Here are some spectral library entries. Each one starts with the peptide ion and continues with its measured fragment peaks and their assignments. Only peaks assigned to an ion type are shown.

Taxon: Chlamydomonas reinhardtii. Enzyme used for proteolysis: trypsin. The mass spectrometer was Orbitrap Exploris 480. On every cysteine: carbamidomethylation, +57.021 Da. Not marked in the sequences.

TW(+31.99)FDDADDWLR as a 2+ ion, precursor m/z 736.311
288.203, int 6 y2
292.130, int 7 a2
302.115, int 3 b2-18
320.125, int 48 b2
338.152, int 1 W(+31.99)F-28 internal
366.146, int 1 W(+31.99)F internal
378.130, int 1 FDD internal
439.199, int 2 a3
467.194, int 6 b3
474.283, int 14 y3
481.174, int 2 W(+31.99)FD internal
564.207, int 1 b4-18
576.753, int 1 y9^2
582.219, int 4 b4
589.311, int 14 y4
679.232, int 2 b5-18
685.790, int 2 y10^2
697.244, int 2 b5
704.338, int 15 y5
727.302, int 3 parent-18^2
775.375, int 22 y6
890.401, int 28 y7
987.415, int 2 y8-18
1005.430, int 53 y8
1152.499, int 100 y9
1353.540, int 4 y10-17
1370.566, int 2 y10
Est. probability: 90%